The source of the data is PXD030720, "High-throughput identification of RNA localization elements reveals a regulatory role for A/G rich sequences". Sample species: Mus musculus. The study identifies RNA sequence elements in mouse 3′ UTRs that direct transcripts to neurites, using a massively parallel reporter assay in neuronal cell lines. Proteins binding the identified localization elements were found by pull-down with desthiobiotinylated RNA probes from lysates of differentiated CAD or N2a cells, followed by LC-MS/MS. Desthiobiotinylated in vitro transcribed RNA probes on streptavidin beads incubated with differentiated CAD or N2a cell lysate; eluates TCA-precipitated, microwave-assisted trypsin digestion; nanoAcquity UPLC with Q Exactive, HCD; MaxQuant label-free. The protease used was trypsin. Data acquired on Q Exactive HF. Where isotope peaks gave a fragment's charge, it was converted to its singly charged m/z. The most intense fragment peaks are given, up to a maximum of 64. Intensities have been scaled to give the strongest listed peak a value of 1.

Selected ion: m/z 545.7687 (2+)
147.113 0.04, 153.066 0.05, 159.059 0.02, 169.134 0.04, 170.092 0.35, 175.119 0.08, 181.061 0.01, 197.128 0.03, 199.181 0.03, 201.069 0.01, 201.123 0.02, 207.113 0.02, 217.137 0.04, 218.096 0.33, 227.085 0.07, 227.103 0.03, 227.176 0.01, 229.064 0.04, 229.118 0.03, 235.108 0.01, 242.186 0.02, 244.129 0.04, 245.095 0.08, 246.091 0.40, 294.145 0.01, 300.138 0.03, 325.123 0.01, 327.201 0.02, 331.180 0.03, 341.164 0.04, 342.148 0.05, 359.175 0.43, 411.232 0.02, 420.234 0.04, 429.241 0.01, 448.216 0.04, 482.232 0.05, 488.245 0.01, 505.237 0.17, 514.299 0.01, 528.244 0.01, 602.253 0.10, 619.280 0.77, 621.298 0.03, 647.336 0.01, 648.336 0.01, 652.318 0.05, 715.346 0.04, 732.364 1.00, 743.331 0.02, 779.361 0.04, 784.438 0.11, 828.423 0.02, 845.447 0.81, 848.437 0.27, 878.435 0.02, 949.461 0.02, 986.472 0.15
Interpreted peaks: y1 at 175.119 | y4 at 448.216 | y5 at 505.237 | y6 at 619.280 | y7 at 732.364 | y8 at 845.447 | b2 at 246.091 | b3 at 359.175 | y6-NH3 at 602.253 | y8-NH3 at 828.423 | b2-NH3 at 229.064 | b3-H2O at 341.164 | b3-NH3 at 342.148 | a2 at 218.096 | a3 at 331.180 | int. LI-CO at 199.181 | int. LI at 227.176
Potential peptides: {"NMLINGGSER": 0.99}
Formula: C43H75N15O16S
Matched intensity: 69%
Cleavages seen: 6 of 9
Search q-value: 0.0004
Protein: Microtubule-associated protein 1B (Map1b, P14873)
Position in protein: 281-290
Organism: Mus musculus
Peptide ends: one end was not made by the enzyme